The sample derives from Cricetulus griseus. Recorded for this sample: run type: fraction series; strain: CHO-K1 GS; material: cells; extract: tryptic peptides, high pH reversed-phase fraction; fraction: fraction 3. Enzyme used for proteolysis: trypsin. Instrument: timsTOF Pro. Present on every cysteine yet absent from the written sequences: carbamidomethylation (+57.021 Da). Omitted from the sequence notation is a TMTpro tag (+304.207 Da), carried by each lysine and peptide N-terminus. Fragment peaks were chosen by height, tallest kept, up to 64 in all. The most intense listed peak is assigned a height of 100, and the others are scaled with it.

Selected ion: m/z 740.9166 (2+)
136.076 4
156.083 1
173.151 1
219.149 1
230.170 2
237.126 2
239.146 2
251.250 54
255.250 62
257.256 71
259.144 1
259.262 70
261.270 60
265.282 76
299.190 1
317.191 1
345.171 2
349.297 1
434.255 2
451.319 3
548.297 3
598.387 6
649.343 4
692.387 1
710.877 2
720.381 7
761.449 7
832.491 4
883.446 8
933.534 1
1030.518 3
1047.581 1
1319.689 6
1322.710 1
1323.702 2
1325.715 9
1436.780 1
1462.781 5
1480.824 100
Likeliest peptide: ENTAYFK
Posterior probability: 0.90
Mods: only the fixed ones | Formula: C56[13C]14H107N11[15N]4O19 | Precursor error: -2.2 ppm | Bond coverage: 6 of 6 | Protein match: Plectin (LOC113834516, A0A8C2MMF7) | Position in protein: 865-871 | Protein's organism: Cricetulus griseus | Measured neutral mass: 1479.819 Da
Explained peaks: 451.319 [y1 +K] | 598.387 [y2 +F] | 761.449 [y3 +Y] | 832.491 [y4 +A] | 933.534 [y5 +T] | 1047.581 [y6 +N] | 434.255 [b1 +E] | 548.297 [b2 +N] | 649.343 [b3 +T] | 720.381 [b4 +A] | 883.446 [b5 +Y] | 1030.518 [b6 +F] | 692.387 [a4] | 1480.824 [prec] | 136.076 [immonium Y]